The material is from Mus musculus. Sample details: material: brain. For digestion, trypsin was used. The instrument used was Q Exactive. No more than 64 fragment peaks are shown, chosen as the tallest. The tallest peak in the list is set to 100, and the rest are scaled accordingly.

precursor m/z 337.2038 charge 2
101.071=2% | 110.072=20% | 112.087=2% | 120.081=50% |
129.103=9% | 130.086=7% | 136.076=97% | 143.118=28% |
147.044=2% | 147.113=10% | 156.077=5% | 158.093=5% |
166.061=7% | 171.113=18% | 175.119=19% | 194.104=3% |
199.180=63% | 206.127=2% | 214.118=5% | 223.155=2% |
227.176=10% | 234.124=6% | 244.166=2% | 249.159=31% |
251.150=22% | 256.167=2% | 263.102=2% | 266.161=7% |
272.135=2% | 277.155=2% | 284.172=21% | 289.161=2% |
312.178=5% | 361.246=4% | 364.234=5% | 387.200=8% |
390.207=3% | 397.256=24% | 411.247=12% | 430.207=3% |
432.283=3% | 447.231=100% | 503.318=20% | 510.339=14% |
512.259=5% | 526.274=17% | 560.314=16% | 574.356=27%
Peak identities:
175.12  y(1) +R
289.16  y(3) +GG
390.21  y(4) +T
447.23  y(5) +G
560.31  y(6) +I
227.18  b(2) +LI
158.09  y(1)-NH3
272.14  y(3)-NH3
430.21  y(5)-NH3
199.18  a(2)
112.09  Imm-R-NH3
Proposed peptide: LIGTGGR
Confidence: very high, 98%
PTMs: none; Elemental formula: C28H52N10O9; Precursor error: +1.7 ppm; Explained intensity: 31%; Protein match: Laminin subunit beta-2 (Lamb2, Q61292); Residues: 698-704; Protein's organism: Mus musculus; Precursor neutral mass: 672.393 Da; Stretches of unproven order: none